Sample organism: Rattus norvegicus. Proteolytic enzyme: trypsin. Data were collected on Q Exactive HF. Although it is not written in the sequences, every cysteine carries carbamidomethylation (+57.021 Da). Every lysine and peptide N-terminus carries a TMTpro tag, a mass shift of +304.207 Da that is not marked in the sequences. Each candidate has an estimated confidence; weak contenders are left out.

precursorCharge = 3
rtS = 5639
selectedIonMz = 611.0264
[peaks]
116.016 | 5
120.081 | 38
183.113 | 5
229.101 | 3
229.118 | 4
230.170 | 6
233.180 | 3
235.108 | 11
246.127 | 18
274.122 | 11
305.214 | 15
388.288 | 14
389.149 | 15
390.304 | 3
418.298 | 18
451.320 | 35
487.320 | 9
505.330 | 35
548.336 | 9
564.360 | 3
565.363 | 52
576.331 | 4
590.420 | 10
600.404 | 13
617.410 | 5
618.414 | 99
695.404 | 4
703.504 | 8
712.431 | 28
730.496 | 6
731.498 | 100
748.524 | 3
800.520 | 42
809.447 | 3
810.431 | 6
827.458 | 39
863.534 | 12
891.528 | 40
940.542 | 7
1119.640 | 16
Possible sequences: {"LSLLCIDFNK": 0.99}
Modified residues: only the fixed ones | Theoretical neutral mass: 1830.0570 Da | Matched intensity: 86% | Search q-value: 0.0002 | From protein: Thimet oligopeptidase (Thop1, P24155) | Position in protein: 171-180 | Order not fixed by the main ion series: none
Fragment matches: 451.320 y1, 565.363 y2, 712.431 y3, 827.458 y4, 940.542 y5, 418.298 b1, 505.330 b2, 618.414 b3, 731.498 b4, 891.528 b5, 1119.640 b7, 548.336 y2-NH3, 695.404 y3-NH3, 809.447 y4-H2O, 810.431 y4-NH3, 487.320 b2-H2O, 600.404 b3-H2O, 390.304 a1, 590.420 a3, 703.504 a4, 863.534 a5, 229.118 int(ID), 246.127 int(LC-CO), 274.122 int(LC), 389.149 int(CID), 120.081 imm F, 305.214 cleaved tag